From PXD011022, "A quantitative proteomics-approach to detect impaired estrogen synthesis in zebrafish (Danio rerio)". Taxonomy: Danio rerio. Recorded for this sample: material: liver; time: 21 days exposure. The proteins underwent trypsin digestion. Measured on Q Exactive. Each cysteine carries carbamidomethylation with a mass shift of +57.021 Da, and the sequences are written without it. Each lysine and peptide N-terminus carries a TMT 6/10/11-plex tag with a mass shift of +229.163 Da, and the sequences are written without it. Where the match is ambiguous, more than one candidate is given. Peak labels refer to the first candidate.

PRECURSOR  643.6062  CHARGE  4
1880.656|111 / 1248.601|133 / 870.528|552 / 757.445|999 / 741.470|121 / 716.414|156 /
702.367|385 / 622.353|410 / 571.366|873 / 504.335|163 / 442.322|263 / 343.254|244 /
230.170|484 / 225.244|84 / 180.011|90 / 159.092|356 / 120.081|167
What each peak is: y3 at 504.335; y5 at 716.414; y11^2 at 622.353; y12^2 at 702.367; b1 at 343.254; b2 at 442.322; b3 at 571.366; b4 at 757.445; b5 at 870.528; Imm-W at 159.092; tag ion at 230.170
First choice: LVEWLVAQCGSAVGRPDAGK
ID confidence: fairly high
Chemical formula: C108[13C]8H189N29[15N]2O32S
Calculated mass: 2570.4045 Da
Error: -3.4 ppm
From protein: Transgelin (tagln, A0A8M9QHD6)
Residues: 37-56
Taxon: Danio rerio
Neutral mass: 2570.396 Da
Residues whose order the peaks leave open: V6-Q8, G10-R15, P16-D17, A18-K20